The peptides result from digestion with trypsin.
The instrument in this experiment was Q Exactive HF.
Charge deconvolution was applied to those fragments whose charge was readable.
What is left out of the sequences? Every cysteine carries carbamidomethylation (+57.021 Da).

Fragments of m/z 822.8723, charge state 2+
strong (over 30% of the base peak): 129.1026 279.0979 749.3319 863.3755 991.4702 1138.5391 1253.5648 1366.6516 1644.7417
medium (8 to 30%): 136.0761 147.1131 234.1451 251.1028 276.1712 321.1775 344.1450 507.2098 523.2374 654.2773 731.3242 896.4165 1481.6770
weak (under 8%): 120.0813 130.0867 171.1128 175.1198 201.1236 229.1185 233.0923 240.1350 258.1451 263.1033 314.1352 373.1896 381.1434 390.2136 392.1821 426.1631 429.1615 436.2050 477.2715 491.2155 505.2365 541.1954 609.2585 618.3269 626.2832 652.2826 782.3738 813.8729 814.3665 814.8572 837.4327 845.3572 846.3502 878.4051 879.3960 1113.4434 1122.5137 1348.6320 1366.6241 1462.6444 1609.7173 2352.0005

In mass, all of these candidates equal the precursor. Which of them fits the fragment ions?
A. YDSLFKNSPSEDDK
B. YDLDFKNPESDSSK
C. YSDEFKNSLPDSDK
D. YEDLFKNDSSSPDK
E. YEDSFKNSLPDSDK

YDLDFKNPESDSSK, listed as B.

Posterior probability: 99%
Identified fragments: 147.1131: y1, 234.1451: y2, 321.1775: y3, 436.2050: y4, 523.2374: y5, 652.2826: y6, 749.3319: y7, 863.3755: y8, 991.4702: y9, 1138.5391: y10, 1253.5648: y11, 1366.6516: y12, 1481.6770: y13, 279.0979: b2, 392.1821: b3, 507.2098: b4, 654.2773: b5, 782.3738: b6, 896.4165: b7, 1122.5137: b9, 129.1026: y1-H2O, 130.0867: y1-NH3, 731.3242: y7-H2O, 845.3572: y8-H2O, 846.3502: y8-NH3, 1348.6320: y12-H2O, 878.4051: b7-H2O, 879.3960: b7-NH3, 251.1028: a2, 626.2832: a5, 813.8729: precursor-H2O²⁺, 814.3665: precursor-NH3²⁺, 1644.7417: precursor, 201.1236: internal-DL-CO, 229.1185: internal-DL, 263.1033: internal-DF, 276.1712: internal-FK, 314.1352: internal-PES, 344.1450: internal-DLD, 390.2136: internal-FKN, 429.1615: internal-PESD, 491.2155: internal-DLDF, 120.0813: Imm-F, 136.0761: Imm-Y